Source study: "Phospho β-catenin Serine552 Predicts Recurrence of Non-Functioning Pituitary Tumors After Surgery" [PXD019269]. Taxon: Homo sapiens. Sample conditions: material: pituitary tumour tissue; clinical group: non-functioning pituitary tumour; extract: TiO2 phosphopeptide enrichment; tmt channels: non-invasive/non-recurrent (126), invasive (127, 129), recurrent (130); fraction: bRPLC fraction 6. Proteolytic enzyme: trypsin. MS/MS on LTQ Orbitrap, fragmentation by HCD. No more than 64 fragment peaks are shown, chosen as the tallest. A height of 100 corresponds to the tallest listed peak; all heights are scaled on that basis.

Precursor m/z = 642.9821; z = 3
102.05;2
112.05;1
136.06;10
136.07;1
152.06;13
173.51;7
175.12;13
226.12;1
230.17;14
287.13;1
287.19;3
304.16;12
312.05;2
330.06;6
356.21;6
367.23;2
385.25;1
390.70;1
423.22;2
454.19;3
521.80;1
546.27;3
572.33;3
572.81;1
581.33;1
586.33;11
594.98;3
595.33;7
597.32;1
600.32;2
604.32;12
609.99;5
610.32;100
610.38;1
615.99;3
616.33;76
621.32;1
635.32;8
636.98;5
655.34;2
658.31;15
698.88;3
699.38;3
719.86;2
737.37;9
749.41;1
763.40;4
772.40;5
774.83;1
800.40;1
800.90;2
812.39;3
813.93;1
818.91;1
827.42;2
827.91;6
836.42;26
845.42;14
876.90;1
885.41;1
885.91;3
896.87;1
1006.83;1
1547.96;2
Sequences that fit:
- [TMT6plex]-GS[Phospho]GGGSAK[TMT6plex]EPQEER	confident
Monoisotopic mass: 1925.9250 Da
Mass error: -0.3 ppm
Share of listed intensity explained: 50%
Bonds covered: 6 of 13
Source protein: Serine/threonine-protein kinase WNK1 (WNK1, Q9H4A3)
Residues: 184-197
Taxon: Homo sapiens
Measured neutral mass: 1925.924 Da
Cleavage: one end was not made by the enzyme
Peak identities: y1 (175.12), y2 (304.16), y5 (658.31), y7^2 (572.81), y12^2 (737.37), b1 (287.19), b2 (454.19), b9^2 (635.32), b12^2 (812.39), b13^2 (876.90), y2-NH3 (287.13), b2-H3PO4 (356.21), b8-H3PO4^2 (521.80), b9-H3PO4^2 (586.33), b11-H3PO4^2 (698.88), b12-H3PO4^2 (763.40), b13-H3PO4^2 (827.91), p-H3PO4^3 (610.32), p-H2O^3 (636.98), int. PQ (226.12), imm(E) (102.05), tag ion (230.17), b11-H3PO4^2 M+1 (699.38)